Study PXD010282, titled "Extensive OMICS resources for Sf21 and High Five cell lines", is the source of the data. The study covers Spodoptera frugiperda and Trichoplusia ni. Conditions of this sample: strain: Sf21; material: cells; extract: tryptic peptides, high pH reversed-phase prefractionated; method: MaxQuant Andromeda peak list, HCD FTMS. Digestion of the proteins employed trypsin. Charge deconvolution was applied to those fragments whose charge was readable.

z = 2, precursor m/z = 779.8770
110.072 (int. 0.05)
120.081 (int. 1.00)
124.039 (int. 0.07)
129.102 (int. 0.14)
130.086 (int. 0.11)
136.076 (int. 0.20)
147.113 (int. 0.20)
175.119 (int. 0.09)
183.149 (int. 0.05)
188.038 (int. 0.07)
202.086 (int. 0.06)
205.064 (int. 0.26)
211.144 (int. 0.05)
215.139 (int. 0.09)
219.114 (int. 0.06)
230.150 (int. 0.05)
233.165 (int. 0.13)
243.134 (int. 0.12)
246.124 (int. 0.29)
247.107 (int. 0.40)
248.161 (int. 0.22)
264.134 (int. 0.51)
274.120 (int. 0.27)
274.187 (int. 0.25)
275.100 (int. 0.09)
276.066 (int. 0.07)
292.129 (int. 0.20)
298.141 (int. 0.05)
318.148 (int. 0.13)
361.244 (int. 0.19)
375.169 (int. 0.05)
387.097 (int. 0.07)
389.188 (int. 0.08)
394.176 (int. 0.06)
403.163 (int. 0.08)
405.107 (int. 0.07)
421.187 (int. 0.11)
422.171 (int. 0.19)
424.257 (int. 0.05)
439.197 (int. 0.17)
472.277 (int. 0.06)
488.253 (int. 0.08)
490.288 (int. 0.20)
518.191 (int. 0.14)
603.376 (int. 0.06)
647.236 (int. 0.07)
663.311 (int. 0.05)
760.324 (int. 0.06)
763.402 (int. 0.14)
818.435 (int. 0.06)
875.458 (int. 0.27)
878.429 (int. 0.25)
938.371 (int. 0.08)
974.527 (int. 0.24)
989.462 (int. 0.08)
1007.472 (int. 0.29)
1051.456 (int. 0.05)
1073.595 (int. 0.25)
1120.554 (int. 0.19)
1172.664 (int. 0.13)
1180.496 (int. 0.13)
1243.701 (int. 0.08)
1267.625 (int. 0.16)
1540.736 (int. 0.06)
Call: QYFLEDC[Carbamidomethyl]IELTK, almost certain
Molecular formula: C70H107N15O23S
Calculated monoisotopic mass: 1557.7385 Da
Intensity explained: 63%
Bonds covered: 10 of 11
Observed mass: 1557.739 Da
Labelled peaks: 120.081 -> immonium F, 264.134 -> a_2, 1007.472 -> y_8, 274.120 -> b_2-H2O, 878.429 -> y_7, 248.161 -> y_2, 292.129 -> b_2, 147.113 -> y_1, 490.288 -> y_4, 136.076 -> immonium Y, 422.171 -> b_3-NH3, 1120.554 -> y_9, 361.244 -> y_3, 439.197 -> b_3, 1267.625 -> y_10, 129.102 -> y_1-H2O, 763.402 -> y_6, 518.191 -> LEDC[Carbamidomethyl] internal, 1180.496 -> b_9-H2O, 243.134 -> LE internal, 130.086 -> y_1-NH3, 421.187 -> b_3-H2O, 275.100 -> b_2-NH3, 215.139 -> LT internal, 989.462 -> y_8-H2O, 938.371 -> b_7-H2O, 403.163 -> C[Carbamidomethyl]IE internal, 276.066 -> DC[Carbamidomethyl] internal, 387.097 -> EDC[Carbamidomethyl]-H2O internal, 405.107 -> EDC[Carbamidomethyl] internal, 472.277 -> y_4-H2O, 603.376 -> y_5, 230.150 -> y_2-H2O, 663.311 -> b_5-H2O, 1051.456 -> b_8-H2O